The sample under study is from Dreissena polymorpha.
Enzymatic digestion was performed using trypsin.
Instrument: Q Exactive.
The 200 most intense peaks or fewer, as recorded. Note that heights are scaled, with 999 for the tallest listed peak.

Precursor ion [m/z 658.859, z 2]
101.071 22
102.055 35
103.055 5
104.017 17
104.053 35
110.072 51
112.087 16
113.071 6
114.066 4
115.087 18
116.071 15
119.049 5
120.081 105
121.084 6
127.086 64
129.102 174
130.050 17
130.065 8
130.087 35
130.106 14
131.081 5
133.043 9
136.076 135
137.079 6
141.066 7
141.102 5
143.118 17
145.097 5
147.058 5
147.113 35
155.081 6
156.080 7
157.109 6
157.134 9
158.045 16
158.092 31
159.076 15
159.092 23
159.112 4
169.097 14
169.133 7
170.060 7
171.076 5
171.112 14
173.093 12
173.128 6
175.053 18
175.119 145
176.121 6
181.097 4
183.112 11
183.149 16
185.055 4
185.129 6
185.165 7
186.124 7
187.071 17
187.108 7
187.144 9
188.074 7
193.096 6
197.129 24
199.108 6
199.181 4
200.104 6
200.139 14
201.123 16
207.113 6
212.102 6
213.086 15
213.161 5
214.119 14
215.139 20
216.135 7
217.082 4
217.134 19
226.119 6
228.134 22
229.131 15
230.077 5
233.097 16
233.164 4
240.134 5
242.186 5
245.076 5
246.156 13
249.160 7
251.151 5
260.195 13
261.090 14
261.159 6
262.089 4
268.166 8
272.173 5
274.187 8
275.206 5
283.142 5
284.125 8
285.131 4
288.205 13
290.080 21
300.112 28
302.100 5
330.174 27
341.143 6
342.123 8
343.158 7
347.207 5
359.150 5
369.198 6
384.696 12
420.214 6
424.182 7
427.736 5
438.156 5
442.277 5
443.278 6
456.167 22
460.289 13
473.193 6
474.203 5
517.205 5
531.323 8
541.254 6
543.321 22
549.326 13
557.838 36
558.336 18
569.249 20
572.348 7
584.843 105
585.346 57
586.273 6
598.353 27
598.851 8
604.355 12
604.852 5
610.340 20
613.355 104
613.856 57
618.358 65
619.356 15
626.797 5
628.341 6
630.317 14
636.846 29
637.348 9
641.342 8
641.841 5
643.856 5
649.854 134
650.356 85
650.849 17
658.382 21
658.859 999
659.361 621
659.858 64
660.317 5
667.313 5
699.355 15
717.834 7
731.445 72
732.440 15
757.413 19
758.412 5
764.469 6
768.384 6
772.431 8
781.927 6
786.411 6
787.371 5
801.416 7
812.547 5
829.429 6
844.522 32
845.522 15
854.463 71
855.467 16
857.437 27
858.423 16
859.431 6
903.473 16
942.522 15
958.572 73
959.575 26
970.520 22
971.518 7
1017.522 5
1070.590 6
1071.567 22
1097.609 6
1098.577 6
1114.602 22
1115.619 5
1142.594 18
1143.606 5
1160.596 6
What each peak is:
mz,ion
175.119,y1 +R
246.156,y2 +A
347.207,y3 +T
460.289,y4 +L
531.323,y5 +A
618.358,y6 +S
731.445,y7 +I
844.522,y8 +I
958.572,y9 +N
557.838,y10^2+ +R
359.150,b2 +[Acetyl]-C[Carbamidomethyl]R
473.193,b3 +N
586.273,b4 +I
699.355,b5 +I
857.437,b7 +SA
970.520,b8 +L
1071.567,b9 +T
1142.594,b10 +A
157.109,y1-H2O
158.092,y1-NH3
229.131,y2-NH3
330.174,y3-NH3
442.277,y4-H2O
549.326,y10-NH3^2+
341.143,b2-H2O
342.123,b2-NH3
456.167,b3-NH3
569.249,b4-NH3
768.384,b6-H2O
384.696,b6-H2O^2+
420.214,b7-H2O^2+
175.053,a1
942.522,a8
1114.602,a10
649.854,parent-H2O^2+
658.859,parent^2+
112.087,Imm-R-NH3
133.043,Imm-C(cam)
176.121,y1 isotope
558.336,y10^2+ isotope
619.356,y6 isotope
650.356,parent-H2O^2+ isotope
659.361,parent^2+ isotope
659.858,parent^2+ 2nd isotope
845.522,y8 isotope
959.575,y9 isotope
971.518,b8 isotope
1143.606,b10 isotope
Proposed sequence: [Acetyl]-C[Carbamidomethyl]RNIISALTAR
Estimated probability: 90%
Modifications: acetylation on the N-terminus and carbamidomethylation on C1 | Chemical formula: C54H97N19O17S | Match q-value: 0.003 | Precursor neutral mass: 1315.703 Da